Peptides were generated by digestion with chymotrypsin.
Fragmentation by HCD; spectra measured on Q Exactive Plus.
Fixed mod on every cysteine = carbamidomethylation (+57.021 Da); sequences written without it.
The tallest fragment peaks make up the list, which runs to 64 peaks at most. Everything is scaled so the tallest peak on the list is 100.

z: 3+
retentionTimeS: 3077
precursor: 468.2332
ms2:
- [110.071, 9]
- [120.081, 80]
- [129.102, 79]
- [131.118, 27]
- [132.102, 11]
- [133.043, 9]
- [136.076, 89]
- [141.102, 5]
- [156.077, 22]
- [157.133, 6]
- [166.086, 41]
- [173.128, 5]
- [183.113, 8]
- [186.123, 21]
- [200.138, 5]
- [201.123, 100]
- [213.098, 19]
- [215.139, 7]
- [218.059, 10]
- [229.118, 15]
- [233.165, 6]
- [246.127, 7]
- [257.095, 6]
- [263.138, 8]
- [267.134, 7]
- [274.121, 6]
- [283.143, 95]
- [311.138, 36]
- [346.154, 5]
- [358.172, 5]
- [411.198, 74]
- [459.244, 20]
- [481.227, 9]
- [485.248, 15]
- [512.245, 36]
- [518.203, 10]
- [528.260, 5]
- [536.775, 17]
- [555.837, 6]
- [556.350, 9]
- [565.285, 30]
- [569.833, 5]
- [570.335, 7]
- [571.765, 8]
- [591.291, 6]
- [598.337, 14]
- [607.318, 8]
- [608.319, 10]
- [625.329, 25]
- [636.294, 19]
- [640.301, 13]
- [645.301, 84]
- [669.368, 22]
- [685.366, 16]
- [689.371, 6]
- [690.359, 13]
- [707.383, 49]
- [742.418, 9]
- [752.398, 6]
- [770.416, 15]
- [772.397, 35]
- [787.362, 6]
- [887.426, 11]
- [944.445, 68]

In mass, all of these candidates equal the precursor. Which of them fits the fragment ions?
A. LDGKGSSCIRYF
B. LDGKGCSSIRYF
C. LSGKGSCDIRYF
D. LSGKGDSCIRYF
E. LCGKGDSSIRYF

Selected: E, LCGKGDSSIRYF. The b and y ions that match come to 5 for A, 7 for B, 5 for C, 5 for D and 11 for E.

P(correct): 90%
Peak assignments: 120.081 -> immonium F; 133.043 -> immonium C(cam); 136.076 -> immonium Y; 166.086 -> y1; 246.127 -> a2; 274.121 -> b2; 311.138 -> y2-H2O; 346.154 -> CGK internal; 358.172 -> GKGD internal; 485.248 -> y3; 528.260 -> y9-NH3^2+; 536.775 -> y9^2+; 565.285 -> y10^2+; 598.337 -> y4; 636.294 -> y11-H2O^2+; 645.301 -> y11^2+; 685.366 -> y5; 772.397 -> y6; 887.426 -> y7; 944.445 -> y8